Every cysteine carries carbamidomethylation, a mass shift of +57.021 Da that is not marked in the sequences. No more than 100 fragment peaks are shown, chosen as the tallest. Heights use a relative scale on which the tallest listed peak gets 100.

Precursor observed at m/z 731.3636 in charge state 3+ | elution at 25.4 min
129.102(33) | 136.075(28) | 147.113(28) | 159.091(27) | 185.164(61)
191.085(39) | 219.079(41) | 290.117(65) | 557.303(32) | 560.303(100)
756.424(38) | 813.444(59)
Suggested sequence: SMAVSGVDPAIMGYGPVPSTQK
Posterior probability: 85%
Mods: none | Elemental formula: C95H154N24O31S2 | Monoisotopic mass: 2191.0653 Da | Bonds covered: 6 of 21 | Measured neutral mass: 2191.069 Da
Peak annotations:
147.11 → y1
560.30 → y5
756.42 → y7
813.44 → y8
219.08 → b2
290.12 → b3
129.10 → y1-H2O
191.09 → a2
136.08 → Y immonium

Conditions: Sample conditions: material: biological traces on historical clothing; extract: SDS-PAGE single band, trypsin digest. Digestion was done with trypsin. Mass spectrometer: Orbitrap Astral.